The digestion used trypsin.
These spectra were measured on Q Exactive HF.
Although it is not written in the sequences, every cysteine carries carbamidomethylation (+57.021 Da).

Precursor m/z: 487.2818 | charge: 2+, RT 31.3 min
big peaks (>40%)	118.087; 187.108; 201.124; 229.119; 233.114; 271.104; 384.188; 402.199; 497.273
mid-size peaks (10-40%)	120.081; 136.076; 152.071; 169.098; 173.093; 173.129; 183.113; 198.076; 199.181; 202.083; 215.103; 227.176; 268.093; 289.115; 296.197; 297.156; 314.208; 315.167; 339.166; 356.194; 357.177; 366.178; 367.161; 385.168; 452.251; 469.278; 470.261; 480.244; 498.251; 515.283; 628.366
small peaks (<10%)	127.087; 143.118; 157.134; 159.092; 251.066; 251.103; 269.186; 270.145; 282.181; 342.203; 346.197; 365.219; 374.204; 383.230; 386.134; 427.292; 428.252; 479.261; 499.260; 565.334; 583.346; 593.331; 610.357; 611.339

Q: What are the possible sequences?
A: ISNSLILDV
Conf.: very strong, 99%

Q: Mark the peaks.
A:
y1: 118.087
a2: 173.129
b2-H2O: 183.113
internal-LI-CO: 199.181
b2: 201.124
internal-SN: 202.083
y2-H2O: 215.103
internal-LI: 227.176
internal-LD: 229.119
y2: 233.114
internal-SNS-H2O: 271.104
internal-SNS: 289.115
internal-SLI-H2O: 296.197
b3-H2O: 297.156
internal-SLI: 314.208
b3: 315.167
internal-ILD: 342.203
y3: 346.197
a4: 374.204
b4-H2O: 384.188
b4-NH3: 385.168
b4: 402.199
internal-SLIL: 427.292
internal-NSLI: 428.252
b5-H2O: 497.273
b5: 515.283
b6-H2O: 610.357
b6-NH3: 611.339
b6: 628.366

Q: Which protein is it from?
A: BPI fold-containing family A member 2 (BPIFA2, Q96DR5), residues 104 to 112.